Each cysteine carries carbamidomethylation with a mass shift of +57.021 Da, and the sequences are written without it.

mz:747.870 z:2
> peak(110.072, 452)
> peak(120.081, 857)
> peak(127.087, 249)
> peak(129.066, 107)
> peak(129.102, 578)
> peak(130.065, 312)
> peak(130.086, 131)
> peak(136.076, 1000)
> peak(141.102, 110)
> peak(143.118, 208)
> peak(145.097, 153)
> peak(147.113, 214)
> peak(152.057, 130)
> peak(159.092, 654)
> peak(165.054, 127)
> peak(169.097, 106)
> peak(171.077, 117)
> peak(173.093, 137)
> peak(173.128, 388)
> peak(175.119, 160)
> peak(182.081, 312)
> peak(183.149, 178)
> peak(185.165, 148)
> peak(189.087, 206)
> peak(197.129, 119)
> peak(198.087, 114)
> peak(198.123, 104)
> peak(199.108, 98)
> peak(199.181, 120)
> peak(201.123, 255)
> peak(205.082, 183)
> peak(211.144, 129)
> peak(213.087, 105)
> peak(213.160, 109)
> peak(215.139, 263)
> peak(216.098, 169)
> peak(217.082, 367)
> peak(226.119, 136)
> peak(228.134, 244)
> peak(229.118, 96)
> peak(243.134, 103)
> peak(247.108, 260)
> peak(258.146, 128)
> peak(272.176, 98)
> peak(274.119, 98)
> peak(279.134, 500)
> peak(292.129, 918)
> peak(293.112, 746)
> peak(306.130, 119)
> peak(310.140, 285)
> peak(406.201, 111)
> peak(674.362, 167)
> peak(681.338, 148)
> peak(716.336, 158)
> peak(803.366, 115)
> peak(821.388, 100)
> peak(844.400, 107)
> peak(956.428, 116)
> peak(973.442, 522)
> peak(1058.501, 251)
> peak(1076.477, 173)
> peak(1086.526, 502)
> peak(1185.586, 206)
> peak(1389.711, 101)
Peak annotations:
y1 +Y 182.081
y2 +Q 310.140
b5 681.338
b6 +Y 844.400
b7 +E 973.442
b8 +L 1086.526
b9 +V 1185.586
y2-H2O 292.129
y2-NH3 293.112
int(YEL) 406.201
F immonium 120.081
Y immonium 136.076
Candidate sequences:
- KYNFQYELVQY [0.99]
Calculated monoisotopic mass: 1493.7191 Da | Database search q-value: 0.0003 | Observed mass: 1493.725 Da | Peptide ends: one end was not made by the enzyme

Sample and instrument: Organism: Mus musculus. The sample: strain: NOD; material: pancreatic islets. The sample was digested using trypsin. Instrument used: timsTOF. The peak lists were processed by MaxQuant, which moves fragments of known charge to their 1+ m/z.